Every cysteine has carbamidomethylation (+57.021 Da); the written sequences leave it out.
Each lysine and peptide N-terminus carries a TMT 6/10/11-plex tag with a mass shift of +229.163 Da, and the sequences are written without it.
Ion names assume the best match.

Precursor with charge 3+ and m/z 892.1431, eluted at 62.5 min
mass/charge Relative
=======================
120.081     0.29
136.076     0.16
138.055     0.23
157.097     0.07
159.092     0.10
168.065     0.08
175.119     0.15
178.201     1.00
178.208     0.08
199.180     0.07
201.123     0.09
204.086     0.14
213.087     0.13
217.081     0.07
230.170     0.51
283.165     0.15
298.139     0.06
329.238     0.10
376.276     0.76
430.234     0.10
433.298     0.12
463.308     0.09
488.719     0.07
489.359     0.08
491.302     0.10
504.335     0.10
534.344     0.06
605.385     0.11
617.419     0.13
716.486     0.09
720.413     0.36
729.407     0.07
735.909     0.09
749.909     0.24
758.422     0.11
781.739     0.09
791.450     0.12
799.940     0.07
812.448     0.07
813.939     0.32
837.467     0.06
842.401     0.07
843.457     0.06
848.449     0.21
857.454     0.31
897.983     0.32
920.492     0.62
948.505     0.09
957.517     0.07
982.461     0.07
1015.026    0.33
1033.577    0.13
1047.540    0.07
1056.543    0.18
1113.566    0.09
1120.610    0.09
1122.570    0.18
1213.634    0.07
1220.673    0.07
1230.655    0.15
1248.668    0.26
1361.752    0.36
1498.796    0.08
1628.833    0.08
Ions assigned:
329.238  b1
605.385  b3
720.413  b4
791.450  b5
920.492  b6
1033.577  b7
1120.610  b8
1248.668  b9
1361.752  b10
749.909  b11^2
813.939  b12^2
857.454  b13^2
957.517  b15^2
1015.026  b16^2
1122.570  b18^2
201.123  y2-H2O
1230.655  b9-H2O
848.449  b13-H2O^2
897.983  b14-H2O^2
948.505  b15-H2O^2
1056.543  b17-H2O^2
1113.566  b18-H2O^2
1220.673  a9
217.081  internal-TD
136.076  imm Y
230.170  tag ion
Sequence: VLYDAEISQIHQSVTDTNVILS
Match confidence: 0.99
Next best: none in contention
PTMs: only the fixed ones; Chemical formula: C115[13C]4H193N28[15N]O40; Calculated monoisotopic mass: 2673.4064 Da; Precursor mass error: +0.4 ppm; Explained intensity: 51%; Cleavages seen: 15 of 21; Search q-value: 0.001; Protein match: Keratin, type II cytoskeletal 2 epidermal (KRT2, P35908); Species: Homo sapiens; Neutral mass: 2673.407 Da

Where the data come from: The material is from Mus musculus. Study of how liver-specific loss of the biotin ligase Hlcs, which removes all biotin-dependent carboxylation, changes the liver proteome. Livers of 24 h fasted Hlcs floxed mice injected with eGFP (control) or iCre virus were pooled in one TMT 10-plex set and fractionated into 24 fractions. Sample conditions: run type: fraction series; material: liver; genotype: Hlcs floxed; time: 24 h fasted; tmt mix: eGFP-injected control and iCre-injected Hlcs liver knockout; fraction: 2. Enzyme used for proteolysis: trypsin. Instrument: Orbitrap Fusion Lumos (fragmentation by HCD).